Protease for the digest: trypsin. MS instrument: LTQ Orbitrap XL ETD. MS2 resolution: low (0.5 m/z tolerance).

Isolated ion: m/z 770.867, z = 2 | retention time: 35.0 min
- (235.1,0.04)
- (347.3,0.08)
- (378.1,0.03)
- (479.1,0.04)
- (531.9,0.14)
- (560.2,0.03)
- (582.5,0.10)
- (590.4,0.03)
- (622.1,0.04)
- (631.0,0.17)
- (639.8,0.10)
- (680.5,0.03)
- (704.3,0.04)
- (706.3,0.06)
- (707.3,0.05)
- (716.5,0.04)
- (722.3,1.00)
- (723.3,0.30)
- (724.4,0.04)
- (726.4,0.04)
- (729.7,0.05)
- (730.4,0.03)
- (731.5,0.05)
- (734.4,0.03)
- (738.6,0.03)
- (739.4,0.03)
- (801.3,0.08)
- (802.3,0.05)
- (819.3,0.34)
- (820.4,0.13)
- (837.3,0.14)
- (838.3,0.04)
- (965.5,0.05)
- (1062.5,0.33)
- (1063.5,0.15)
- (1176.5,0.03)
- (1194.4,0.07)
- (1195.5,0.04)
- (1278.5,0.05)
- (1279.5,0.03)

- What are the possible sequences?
  YVDTPKDPYDATR (near certain)

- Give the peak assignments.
  235.1 a2+ | 347.3 y3+ | 378.1 b3+ | 479.1 b4+ | 531.9 y9++ | 582.5 y10++ | 631.0 y11-H2O++ | 639.8 y11++ | 722.3 y6+ | 723.3 y6+ M+1 | 801.3 b7-H2O+ | 819.3 b7+ | 820.4 b7+ M+1 | 837.3 y7+ | 838.3 y7+ M+1 | 965.5 y8+ | 1062.5 y9+ | 1063.5 y9+ M+1 | 1176.5 b10-H2O+ | 1194.4 b10+ | 1195.5 b10+ M+1 | 1278.5 y11+ | 1279.5 y11+ M+1